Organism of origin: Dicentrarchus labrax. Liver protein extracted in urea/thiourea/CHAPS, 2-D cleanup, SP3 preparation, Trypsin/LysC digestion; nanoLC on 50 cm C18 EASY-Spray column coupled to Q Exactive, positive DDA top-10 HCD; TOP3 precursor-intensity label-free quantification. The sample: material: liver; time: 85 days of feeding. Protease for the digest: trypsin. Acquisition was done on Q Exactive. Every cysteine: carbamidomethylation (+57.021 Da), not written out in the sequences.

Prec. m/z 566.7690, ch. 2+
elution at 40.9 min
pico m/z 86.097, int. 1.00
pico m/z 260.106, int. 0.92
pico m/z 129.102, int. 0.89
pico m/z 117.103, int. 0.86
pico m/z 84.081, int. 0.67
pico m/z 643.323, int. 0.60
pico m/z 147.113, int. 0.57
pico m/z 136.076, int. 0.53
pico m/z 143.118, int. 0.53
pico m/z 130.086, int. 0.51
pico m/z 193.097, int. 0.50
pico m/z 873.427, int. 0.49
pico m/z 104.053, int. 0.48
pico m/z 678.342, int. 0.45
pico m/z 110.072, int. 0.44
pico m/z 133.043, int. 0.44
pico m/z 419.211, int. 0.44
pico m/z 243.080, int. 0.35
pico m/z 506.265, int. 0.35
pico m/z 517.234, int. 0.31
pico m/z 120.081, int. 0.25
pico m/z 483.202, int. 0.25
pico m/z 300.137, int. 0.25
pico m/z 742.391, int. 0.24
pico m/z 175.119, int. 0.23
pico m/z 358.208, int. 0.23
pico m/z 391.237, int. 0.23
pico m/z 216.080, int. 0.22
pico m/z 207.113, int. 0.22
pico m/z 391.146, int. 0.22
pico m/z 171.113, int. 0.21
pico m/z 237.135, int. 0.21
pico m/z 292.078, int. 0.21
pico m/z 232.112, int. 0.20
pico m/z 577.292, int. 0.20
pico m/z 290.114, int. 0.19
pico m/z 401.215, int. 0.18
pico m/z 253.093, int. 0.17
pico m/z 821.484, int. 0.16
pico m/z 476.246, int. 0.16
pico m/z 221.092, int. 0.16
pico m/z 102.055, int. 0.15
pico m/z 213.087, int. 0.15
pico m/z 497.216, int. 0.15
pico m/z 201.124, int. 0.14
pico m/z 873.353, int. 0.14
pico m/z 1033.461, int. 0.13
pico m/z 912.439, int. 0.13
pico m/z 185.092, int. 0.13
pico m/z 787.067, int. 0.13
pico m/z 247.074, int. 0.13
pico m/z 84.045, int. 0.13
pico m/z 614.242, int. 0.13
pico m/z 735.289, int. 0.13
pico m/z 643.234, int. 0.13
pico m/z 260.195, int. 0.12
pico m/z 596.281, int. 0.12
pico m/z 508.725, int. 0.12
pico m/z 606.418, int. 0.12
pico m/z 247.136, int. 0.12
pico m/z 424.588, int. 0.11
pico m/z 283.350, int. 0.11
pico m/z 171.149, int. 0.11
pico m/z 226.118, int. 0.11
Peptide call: VCMVHDMLK (99%)
Modifications: only the fixed ones
Formula: C47H81N13O13S3
Precursor mass error: -0.4 ppm
Intensity explained: 50%
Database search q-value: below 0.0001
Protein match: Bifunctional purine biosynthesis protein ATIC (atic, A0A8C4HZM3)
Location: 290-298
Neutral mass: 1131.523 Da
Order taken from the database: none
Annotated peaks: 84.081 -> imm. K-NH3; 86.097 -> imm. L/I; 104.053 -> imm. M; 110.072 -> imm. H; 129.102 -> y1-H2O; 130.086 -> y1-NH3; 133.043 -> imm. C(cam); 147.113 -> y1; 232.112 -> a2; 260.106 -> b2; 260.195 -> y2; 391.146 -> b3; 391.237 -> y3; 483.202 -> internal-MVHD; 497.216 -> internal-HDML; 506.265 -> y4; 508.725 -> y8-NH3^2+; 517.234 -> y8^2+; 643.323 -> y5; 742.391 -> y6; 873.427 -> y7; 1033.461 -> y8